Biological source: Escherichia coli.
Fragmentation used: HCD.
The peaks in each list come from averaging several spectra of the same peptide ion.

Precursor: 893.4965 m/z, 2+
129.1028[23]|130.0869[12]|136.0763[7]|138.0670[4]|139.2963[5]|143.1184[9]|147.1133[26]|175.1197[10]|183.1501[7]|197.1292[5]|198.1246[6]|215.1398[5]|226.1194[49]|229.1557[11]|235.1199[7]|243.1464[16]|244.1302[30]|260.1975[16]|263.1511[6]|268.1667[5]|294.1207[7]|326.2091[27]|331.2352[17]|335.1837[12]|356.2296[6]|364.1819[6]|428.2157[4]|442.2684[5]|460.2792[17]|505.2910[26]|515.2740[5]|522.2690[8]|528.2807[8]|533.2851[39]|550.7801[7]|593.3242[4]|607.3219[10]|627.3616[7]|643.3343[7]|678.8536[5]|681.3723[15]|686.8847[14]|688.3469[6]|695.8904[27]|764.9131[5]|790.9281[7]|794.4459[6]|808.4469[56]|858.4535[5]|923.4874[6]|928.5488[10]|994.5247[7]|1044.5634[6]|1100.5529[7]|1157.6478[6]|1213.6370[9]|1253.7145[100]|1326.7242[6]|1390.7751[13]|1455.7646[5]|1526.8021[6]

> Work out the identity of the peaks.
y1-18 129.1028
y1-17 130.0869
a2 143.1184
y1 147.1133
internal-PQ-28 198.1246
internal-PQ 226.1194
internal-HP 235.1199
y2 260.1975
b3 268.1667
y3 331.2352
y4-18 442.2684
y4 460.2792
a5 505.2910
b5-18 515.2740
b5 533.2851
b10^2 550.7801
b11^2 607.3219
y11^2 627.3616
y12-18^2 686.8847
internal-PQHPID 688.3469
y12^2 695.8904
y14^2 808.4469
b8 858.4535
y8 928.5488
b10 1100.5529
b11 1213.6370
y11 1253.7145
b12 1326.7242
y12 1390.7751
b13 1455.7646
b14 1526.8021

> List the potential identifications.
{"GLPQHPIDQNLIEALK": "very strong"}

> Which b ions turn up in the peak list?
b3, b5, b8, b10, b11, b12, b13 and b14.